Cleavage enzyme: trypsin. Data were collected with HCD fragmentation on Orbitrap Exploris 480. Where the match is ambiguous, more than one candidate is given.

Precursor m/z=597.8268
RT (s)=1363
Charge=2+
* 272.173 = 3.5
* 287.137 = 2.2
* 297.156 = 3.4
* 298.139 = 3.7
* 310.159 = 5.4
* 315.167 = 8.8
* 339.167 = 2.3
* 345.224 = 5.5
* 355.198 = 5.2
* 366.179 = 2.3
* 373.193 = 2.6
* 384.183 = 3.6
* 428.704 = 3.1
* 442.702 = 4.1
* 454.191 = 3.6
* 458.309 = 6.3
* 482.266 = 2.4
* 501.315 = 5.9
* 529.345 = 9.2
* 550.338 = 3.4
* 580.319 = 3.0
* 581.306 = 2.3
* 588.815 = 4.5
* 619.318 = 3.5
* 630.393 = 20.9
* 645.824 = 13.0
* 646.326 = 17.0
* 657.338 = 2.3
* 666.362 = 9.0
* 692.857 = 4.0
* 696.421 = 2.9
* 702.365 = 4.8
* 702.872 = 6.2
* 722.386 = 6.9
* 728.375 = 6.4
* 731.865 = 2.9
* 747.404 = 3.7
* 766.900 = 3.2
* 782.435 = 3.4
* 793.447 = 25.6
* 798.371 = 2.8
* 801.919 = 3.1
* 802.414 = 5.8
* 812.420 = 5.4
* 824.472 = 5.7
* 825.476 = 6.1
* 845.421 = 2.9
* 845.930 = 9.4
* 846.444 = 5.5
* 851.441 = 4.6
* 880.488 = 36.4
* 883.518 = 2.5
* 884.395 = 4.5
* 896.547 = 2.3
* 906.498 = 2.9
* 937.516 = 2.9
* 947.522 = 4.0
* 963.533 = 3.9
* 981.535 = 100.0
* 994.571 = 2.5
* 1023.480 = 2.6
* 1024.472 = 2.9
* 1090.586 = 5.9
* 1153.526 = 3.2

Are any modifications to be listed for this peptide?
No, nothing to report.

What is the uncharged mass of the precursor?
1193.639 Da, where the mass equals 2 times (m/z − 1.00728).

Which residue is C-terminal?
Arginine, symbol R.

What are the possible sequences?
NVTSYTALIGR
Probability: 0.99

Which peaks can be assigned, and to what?
  297.156 b3-18
  298.139 b3-17
  315.167 b3
  345.224 y3
  384.183 b4-18
  458.309 y4
  482.266 y9-18^2
  529.345 y5
  630.393 y6
  880.488 y8
  981.535 y9

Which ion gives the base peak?
The peak at m/z 981.535 belongs to y9, i.e. the last 9 residues (TSYTALIGR), charge 1+.

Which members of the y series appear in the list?
y3, y4, y5, y6, y8 and y9.